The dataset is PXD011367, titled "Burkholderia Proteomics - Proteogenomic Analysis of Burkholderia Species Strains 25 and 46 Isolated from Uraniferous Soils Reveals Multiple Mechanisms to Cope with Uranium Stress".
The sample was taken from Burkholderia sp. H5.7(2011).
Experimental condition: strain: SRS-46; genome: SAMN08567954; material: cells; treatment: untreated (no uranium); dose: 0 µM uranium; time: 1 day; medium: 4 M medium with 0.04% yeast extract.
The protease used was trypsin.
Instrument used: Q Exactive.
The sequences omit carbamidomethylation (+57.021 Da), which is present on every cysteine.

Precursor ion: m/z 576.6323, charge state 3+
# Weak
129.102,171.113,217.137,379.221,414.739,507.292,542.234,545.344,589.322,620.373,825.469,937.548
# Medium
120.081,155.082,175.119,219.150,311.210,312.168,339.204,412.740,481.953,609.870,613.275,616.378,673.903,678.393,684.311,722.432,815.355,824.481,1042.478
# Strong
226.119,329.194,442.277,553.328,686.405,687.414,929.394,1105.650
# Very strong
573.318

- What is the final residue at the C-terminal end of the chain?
  Arginine, symbol R.

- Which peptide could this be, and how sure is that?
  GAEHFAAMNLLMLPGR (99%)

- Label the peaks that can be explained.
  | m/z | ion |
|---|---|
| 573.318 | y5 |
| 686.405 | y6 |
| 929.394 | b9 |
| 329.194 | y3 |
| 442.277 | y4 |
| 120.081 | Imm-F |
| 684.311 | b7 |
| 1042.478 | b10 |
| 312.168 | y3-NH3 |
| 815.355 | b8 |
| 175.119 | y1 |
| 155.082 | internal-PG |
| 613.275 | b6 |
| 542.234 | b5 |

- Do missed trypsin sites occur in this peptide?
  No site was missed.